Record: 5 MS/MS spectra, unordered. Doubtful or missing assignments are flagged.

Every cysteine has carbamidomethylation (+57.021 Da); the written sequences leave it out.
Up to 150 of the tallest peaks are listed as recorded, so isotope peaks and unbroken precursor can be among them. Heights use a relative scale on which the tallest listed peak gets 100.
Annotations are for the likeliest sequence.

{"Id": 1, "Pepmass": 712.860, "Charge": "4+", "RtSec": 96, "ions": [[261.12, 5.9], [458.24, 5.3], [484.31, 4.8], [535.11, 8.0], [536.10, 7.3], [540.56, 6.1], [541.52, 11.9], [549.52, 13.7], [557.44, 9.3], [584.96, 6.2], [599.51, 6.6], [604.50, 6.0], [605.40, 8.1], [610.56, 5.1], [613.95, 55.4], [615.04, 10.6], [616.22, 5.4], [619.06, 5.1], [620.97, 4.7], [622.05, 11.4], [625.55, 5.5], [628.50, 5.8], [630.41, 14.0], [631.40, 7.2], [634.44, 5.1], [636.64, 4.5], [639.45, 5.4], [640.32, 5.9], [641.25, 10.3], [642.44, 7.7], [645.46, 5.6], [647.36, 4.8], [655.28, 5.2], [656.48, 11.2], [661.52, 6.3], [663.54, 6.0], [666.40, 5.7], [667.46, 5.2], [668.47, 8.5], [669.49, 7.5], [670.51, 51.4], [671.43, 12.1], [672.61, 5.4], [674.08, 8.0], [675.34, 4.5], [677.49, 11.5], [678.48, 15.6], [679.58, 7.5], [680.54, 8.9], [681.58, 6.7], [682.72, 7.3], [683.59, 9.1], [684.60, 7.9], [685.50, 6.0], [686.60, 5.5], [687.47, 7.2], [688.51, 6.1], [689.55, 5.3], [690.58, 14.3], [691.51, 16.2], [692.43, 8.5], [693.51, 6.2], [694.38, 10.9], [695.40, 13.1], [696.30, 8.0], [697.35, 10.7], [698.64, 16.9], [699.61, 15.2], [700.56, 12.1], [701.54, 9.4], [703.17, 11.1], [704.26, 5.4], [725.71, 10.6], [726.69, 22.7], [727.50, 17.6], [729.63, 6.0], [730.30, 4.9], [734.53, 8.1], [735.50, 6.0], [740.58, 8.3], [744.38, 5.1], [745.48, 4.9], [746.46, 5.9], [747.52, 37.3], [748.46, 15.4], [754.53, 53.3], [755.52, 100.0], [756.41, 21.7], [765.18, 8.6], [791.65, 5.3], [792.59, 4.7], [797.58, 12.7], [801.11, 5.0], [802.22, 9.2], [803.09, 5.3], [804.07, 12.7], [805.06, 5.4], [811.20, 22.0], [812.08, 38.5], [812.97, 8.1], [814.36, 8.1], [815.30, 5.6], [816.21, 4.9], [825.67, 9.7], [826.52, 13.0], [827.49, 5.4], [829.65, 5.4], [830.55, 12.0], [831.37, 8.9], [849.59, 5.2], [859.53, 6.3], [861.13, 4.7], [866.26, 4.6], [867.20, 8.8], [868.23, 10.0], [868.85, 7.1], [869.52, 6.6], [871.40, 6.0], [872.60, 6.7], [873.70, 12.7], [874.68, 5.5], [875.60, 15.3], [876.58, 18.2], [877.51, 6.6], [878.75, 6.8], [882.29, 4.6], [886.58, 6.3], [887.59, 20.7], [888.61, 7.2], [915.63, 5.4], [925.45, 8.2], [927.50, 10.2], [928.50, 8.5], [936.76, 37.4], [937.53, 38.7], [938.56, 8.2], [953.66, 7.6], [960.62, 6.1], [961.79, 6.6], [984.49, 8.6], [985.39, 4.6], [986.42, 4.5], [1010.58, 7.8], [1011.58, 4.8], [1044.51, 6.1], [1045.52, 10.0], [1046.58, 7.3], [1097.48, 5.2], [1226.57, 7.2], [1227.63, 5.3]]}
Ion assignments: no assignments
Potential peptides: none found

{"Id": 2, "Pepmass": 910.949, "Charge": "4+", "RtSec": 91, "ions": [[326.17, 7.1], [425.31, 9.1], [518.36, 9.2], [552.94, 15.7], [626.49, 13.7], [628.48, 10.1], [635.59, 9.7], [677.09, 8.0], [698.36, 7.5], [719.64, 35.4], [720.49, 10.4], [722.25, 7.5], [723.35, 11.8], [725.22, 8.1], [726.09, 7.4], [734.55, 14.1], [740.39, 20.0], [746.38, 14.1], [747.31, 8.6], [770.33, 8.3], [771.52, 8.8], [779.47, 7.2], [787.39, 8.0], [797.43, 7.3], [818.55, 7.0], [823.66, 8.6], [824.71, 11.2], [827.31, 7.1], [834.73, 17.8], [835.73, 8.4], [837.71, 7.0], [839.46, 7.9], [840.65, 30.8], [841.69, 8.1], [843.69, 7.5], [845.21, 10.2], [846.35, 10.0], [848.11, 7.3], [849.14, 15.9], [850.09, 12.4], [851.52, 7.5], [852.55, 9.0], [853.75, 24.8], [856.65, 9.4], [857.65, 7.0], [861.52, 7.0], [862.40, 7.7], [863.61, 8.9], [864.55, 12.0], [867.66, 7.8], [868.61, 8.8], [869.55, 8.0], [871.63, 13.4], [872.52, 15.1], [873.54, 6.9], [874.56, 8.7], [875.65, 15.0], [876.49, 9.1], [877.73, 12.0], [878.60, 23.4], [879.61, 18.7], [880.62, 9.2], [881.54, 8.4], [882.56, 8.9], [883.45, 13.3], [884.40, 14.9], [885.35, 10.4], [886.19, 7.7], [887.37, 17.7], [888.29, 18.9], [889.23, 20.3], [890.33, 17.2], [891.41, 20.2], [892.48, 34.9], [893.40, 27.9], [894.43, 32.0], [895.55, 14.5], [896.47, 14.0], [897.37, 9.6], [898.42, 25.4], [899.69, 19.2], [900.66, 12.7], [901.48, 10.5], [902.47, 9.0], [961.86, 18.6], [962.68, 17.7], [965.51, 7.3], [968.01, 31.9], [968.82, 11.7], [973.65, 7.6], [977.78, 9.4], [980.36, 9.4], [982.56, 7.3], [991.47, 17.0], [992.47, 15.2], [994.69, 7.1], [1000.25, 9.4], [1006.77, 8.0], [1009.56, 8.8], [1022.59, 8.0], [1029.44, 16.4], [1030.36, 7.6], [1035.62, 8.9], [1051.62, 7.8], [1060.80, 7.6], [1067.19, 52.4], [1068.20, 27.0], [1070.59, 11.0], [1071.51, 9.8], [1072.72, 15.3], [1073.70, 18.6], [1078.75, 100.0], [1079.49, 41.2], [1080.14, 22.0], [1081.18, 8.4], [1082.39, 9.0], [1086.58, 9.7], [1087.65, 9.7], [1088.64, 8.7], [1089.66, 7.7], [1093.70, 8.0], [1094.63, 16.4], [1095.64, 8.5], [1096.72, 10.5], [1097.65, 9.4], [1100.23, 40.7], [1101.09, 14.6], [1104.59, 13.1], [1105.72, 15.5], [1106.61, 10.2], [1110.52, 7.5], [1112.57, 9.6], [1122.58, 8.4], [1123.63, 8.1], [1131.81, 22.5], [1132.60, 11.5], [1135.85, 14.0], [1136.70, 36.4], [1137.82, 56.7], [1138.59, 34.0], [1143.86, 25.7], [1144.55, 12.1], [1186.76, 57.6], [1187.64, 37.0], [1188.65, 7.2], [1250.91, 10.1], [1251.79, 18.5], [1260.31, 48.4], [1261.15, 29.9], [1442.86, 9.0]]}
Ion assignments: 1035.62 -> y8, 965.51 -> y16²⁺, 1078.75 -> y18²⁺, 719.64 -> y18³⁺, 1186.76 -> y20²⁺, 1260.31 -> y21²⁺, 840.65 -> y21³⁺, 968.01 -> y25³⁺, 326.17 -> b3, 425.31 -> b4, 626.49 -> b6, 740.39 -> b7, 1009.56 -> b10, 1122.58 -> b11, 856.65 -> b16²⁺, 1104.59 -> b11-H2O
Potential peptides:
  VILVNSNPATIM[Oxidation]TDPEMADATYIEPIHWEVVR [more likely than not, 70%]

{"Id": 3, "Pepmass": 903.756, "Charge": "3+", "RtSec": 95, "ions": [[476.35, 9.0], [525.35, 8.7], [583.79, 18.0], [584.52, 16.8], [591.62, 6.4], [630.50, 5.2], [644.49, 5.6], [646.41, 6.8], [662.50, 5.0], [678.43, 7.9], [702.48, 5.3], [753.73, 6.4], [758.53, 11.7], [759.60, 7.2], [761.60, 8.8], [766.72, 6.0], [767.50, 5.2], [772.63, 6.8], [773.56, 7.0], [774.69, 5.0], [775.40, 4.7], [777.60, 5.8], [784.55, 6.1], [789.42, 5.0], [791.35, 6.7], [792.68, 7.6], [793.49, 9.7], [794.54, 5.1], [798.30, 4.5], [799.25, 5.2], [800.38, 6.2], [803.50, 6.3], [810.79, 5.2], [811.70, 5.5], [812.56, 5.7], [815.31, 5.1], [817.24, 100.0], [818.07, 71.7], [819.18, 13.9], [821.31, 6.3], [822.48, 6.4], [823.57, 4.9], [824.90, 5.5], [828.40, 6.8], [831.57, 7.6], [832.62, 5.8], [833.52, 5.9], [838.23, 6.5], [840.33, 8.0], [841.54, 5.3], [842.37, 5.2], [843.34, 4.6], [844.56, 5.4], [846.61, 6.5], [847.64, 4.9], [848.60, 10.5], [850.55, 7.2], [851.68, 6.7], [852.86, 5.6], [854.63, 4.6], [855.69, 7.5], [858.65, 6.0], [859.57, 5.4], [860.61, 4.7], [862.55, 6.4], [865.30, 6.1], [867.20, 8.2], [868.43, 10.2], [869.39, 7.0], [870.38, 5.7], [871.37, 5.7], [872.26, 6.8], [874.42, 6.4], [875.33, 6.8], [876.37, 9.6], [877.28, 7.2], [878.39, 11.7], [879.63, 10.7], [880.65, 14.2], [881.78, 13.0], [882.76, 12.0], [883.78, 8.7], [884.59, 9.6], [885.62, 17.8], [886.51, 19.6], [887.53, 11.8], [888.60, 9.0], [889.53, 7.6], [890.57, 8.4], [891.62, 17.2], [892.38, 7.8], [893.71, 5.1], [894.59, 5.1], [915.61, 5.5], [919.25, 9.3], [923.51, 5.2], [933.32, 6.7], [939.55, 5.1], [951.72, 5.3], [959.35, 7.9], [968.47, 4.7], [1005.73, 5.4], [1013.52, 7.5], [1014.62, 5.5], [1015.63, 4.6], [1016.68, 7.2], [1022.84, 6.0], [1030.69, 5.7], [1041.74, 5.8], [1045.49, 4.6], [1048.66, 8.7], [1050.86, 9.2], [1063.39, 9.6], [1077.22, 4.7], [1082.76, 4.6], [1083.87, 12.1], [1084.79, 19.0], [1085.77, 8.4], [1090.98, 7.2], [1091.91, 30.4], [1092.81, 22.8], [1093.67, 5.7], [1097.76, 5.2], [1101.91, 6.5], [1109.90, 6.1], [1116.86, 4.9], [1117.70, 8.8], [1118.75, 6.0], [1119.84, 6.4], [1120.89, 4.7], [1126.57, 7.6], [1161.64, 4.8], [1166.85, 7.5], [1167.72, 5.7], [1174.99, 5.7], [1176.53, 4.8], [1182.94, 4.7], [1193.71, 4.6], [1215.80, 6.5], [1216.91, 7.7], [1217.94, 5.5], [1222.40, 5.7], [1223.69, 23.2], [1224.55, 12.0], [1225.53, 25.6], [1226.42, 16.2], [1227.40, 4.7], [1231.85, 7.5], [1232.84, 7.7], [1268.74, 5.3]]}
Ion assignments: no assignments
Potential peptides: no reliable match

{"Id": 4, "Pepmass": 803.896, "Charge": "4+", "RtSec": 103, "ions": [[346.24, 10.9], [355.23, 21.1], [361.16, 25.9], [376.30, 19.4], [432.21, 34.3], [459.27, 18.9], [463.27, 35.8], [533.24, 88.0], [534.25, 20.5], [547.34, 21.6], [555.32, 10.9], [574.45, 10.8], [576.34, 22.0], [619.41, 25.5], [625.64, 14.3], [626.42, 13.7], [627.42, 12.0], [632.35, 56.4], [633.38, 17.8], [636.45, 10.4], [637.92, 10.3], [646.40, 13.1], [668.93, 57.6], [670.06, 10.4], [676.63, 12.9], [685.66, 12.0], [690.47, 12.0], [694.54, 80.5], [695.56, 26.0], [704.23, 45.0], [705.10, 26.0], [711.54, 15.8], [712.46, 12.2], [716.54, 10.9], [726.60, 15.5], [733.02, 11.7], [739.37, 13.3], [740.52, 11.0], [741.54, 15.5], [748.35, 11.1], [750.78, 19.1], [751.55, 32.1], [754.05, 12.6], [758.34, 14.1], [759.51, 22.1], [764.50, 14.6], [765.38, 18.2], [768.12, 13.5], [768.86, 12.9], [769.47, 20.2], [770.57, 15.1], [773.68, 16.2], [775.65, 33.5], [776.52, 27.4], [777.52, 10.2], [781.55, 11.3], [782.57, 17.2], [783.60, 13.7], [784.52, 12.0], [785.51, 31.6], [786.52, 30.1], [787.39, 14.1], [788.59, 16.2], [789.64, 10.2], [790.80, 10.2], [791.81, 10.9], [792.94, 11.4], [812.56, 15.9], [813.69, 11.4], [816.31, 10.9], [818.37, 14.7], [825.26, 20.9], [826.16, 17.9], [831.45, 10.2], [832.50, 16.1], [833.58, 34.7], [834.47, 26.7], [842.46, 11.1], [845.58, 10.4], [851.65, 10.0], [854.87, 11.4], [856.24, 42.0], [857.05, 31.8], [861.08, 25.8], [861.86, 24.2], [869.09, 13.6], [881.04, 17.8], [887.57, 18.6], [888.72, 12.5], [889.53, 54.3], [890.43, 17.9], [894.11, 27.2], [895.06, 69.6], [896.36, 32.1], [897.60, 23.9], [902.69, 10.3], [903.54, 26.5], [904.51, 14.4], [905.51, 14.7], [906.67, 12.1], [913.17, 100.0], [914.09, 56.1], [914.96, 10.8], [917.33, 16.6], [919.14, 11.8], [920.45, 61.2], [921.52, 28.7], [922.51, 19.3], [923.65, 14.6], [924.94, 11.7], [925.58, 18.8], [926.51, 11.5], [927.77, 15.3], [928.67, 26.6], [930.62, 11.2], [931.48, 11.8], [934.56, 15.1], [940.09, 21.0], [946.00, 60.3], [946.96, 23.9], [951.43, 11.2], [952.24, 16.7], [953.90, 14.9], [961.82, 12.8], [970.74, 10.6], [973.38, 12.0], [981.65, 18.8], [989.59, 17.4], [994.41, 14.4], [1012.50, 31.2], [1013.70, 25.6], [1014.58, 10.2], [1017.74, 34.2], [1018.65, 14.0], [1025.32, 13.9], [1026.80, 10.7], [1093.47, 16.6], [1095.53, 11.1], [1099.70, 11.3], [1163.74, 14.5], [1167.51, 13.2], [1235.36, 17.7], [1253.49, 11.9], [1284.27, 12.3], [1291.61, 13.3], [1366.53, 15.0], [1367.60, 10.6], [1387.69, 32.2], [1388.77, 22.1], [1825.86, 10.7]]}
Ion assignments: 376.30 -> y4, 463.27 -> y5, 576.34 -> y6, 704.23 -> y7, 833.58 -> y8, 920.45 -> y9, 1387.69 -> y14, 694.54 -> y14²⁺, 881.04 -> y17²⁺, 346.24 -> b3, 459.27 -> b4, 994.41 -> b8, 1093.47 -> b9, 856.24 -> b15²⁺, 913.17 -> b16²⁺, 705.10 -> y7 M+1, 921.52 -> y9 M+1, 1388.77 -> y14 M+1
Potential peptides:
  VVFLPDYCVSAAEM[Oxidation]LIPAADISEQISTAGK as its M+1 isotope [more likely than not, 70%]
  VVFLPDYCVSAAEM[Oxidation]LIPAADISEQ[Deamidated]ISTAGK [less likely, 10%]
The 1 Da shift has two readings: isotope or deamidation.

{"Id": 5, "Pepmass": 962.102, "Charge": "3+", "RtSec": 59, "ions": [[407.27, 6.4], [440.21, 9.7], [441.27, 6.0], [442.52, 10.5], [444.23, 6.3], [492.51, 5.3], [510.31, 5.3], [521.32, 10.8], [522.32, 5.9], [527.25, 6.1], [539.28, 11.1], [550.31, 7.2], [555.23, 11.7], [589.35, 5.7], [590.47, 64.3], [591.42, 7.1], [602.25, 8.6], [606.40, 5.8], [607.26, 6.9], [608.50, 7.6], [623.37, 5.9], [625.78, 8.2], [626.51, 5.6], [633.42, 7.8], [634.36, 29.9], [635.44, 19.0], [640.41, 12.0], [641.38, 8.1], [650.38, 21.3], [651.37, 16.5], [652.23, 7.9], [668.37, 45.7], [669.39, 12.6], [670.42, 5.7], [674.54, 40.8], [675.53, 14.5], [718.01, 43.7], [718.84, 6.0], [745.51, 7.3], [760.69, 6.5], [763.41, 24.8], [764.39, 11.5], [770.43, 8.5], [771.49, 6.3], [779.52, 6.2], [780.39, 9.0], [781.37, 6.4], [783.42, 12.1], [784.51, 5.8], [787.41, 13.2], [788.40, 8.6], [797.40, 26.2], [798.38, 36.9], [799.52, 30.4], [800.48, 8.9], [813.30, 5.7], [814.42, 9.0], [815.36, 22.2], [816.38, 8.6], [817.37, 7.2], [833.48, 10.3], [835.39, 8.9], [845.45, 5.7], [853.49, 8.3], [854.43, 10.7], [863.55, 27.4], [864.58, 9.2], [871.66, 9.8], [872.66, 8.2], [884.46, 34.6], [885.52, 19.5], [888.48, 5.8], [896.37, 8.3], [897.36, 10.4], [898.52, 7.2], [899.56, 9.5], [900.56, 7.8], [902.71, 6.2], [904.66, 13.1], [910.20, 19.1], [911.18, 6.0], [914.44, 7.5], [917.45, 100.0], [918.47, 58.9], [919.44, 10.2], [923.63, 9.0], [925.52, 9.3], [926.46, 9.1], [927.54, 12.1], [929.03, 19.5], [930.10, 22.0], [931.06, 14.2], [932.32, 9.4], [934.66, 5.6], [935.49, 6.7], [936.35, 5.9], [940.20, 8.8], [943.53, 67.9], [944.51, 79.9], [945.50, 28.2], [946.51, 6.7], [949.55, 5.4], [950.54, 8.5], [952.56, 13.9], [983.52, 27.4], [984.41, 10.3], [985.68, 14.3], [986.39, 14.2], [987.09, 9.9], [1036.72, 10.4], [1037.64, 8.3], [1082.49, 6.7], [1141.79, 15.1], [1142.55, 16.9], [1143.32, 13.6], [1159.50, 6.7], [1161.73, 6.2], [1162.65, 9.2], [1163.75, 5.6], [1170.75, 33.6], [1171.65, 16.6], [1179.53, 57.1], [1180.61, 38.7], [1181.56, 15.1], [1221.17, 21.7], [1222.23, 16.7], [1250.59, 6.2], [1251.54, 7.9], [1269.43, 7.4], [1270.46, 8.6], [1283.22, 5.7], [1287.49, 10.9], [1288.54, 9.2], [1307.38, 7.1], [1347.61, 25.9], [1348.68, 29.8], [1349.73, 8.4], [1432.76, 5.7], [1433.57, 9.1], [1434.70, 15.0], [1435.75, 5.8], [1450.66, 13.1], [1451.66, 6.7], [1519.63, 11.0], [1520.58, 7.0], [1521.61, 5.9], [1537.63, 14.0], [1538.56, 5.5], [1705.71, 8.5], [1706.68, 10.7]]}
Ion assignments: 440.21 -> y3, 539.28 -> y4, 668.37 -> y5, 783.42 -> y6, 884.46 -> y7, 983.52 -> y8, 1082.49 -> y9, 1179.53 -> y10, 590.47 -> y10²⁺, 1250.59 -> y11, 674.54 -> y12²⁺, 1434.70 -> y13, 718.01 -> y13²⁺, 863.55 -> y16²⁺, 929.03 -> y17²⁺, 1036.72 -> y20²⁺, 1170.75 -> y23²⁺, 1221.17 -> y24²⁺, 444.23 -> b5, 602.25 -> b7, 813.30 -> b9, 914.44 -> b10, 1159.50 -> b13, 1287.49 -> b15, 1450.66 -> b16, 1537.63 -> b17, 1705.71 -> b19, 853.49 -> b19²⁺, 521.32 -> y4-H2O, 650.38 -> y5-H2O, 1162.65 -> y10-NH3, 527.25 -> b6-H2O, 896.37 -> b10-H2O, 897.36 -> b10-NH3, 1519.63 -> b17-H2O, 669.39 -> y5 M+1, 784.51 -> y6 M+1, 885.52 -> y7 M+1, 898.52 -> b10-NH3 M+1, 984.41 -> y8 M+1, 1163.75 -> y10-NH3 M+1, 1180.61 -> y10 M+1, 1288.54 -> b15 M+1, 1435.75 -> y13 M+1, 1451.66 -> b16 M+1, 1538.56 -> b17 M+1, 1706.68 -> b19 M+1
Potential peptides:
  VGN[Deamidated]GDTGPNTGGMGAYSPAPVVTDEVHQR [highly likely, 95%]
Monoisotopic mass: 2883.3093 Da
Order taken from the database: V1-D5, P8-N9, G14-A15, H27-R29

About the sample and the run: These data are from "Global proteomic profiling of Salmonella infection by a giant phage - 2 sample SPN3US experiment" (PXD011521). Protease used: trypsin. Spectra were acquired on LTQ Orbitrap Velos. Fragments were measured at unit resolution, so match them within 0.5 m/z.